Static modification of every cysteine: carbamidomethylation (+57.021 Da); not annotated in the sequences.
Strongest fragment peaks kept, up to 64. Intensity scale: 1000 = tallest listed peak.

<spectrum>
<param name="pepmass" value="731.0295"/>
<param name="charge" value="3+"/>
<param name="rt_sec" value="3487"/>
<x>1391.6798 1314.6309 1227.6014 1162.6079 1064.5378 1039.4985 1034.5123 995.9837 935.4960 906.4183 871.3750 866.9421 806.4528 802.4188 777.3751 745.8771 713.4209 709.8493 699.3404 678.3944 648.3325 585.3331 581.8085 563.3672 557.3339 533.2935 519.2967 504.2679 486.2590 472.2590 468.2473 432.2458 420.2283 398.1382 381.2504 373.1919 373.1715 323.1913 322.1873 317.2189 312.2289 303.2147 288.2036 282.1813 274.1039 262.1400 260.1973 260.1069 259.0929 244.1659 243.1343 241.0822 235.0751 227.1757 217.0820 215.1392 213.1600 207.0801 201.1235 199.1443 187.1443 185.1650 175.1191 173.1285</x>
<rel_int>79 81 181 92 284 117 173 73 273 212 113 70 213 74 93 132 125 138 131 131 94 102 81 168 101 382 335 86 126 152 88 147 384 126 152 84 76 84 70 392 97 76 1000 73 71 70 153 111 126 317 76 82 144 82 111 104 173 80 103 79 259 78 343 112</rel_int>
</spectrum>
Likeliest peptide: LSEEELVNDKKEESSADIR (confidence 0.99)
Mods: none | Chemical formula: C90H151N25O38 | Theoretical neutral mass: 2190.0652 Da | Error: +0.7 ppm | Matched intensity: 31% | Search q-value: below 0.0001 | From protein: Mg chelatase-like protein (comM, D5RF98) | Protein positions: 391-409 | Neutral mass: 2190.067 Da | Order taken from the database: N8-D9, S14-D17
Ion assignments:
- a2, 173.1285
- y1, 175.1191
- b2, 201.1235
- int. SAD, 274.1039
- y2, 288.2036
- y10²⁺, 581.8085
- y6, 648.3325
- b12-NH3²⁺, 699.3404
- y13²⁺, 745.8771
- y7, 777.3751
- y14²⁺, 802.4188
- y15²⁺, 866.9421
- y8, 906.4183
- y17²⁺, 995.9837
- y9, 1034.5123
- y18²⁺, 1039.4985
- y10, 1162.6079
- y12, 1391.6798

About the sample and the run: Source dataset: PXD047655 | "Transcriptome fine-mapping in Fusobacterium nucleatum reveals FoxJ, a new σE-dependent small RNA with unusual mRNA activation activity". Sample from Fusobacterium nucleatum subsp. nucleatum ATCC 23726. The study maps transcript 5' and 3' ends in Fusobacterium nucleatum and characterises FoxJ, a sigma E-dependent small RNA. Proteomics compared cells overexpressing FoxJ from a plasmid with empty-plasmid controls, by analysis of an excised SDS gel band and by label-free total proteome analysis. The sample: strain: ATCC 23726; material: cells; genome: NZ_CP028109.1. The digesting enzyme was trypsin. For these measurements the instrument was Orbitrap Fusion and fragmentation was done by HCD.